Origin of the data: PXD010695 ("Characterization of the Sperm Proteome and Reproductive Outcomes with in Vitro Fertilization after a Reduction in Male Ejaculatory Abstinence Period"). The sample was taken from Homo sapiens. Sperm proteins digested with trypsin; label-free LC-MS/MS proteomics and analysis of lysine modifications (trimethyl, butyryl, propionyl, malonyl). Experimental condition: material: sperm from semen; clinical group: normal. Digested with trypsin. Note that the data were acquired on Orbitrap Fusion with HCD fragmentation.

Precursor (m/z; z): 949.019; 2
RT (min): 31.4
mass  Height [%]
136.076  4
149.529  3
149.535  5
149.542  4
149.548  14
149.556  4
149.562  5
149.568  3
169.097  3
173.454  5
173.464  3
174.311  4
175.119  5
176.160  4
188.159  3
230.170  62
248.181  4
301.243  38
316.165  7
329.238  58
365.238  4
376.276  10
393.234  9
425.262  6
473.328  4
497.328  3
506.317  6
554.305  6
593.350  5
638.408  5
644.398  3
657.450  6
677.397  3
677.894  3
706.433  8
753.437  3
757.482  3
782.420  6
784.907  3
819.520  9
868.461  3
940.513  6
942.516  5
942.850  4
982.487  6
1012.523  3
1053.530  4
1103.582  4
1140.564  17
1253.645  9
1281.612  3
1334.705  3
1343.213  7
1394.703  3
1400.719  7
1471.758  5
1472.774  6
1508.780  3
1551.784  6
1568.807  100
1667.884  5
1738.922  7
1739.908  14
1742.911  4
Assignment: [+229.1629]-VPAFLSAAEVEEHLR, probability 99%
Molecular formula: C83[13C]4H138N21[15N]O25
Calculated mass: 1896.0308 Da
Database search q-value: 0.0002
Protein: Ketimine reductase mu-crystallin (CRYM, Q14894)
Measured neutral mass: 1896.023 Da
Residues the ladder does not order: A8-E9, V10-E11, H13-L14
Identified fragments: internal-PA 169.097 | y1 175.119 | tag ion 230.170 | a1 301.243 | internal-PAF 316.165 | b1 329.238 | y3 425.262 | b3 497.328 | y4 554.305 | b4 644.398 | b5 757.482 | y6 782.420 | y14(2+) 784.907 | prec-NH3(2+) 940.513 | y8 982.487 | y9 1053.530 | y10 1140.564 | y11 1253.645 | y12 1400.719 | y13 1471.758 | b12 1472.774 | y14-NH3 1551.784 | y14 1568.807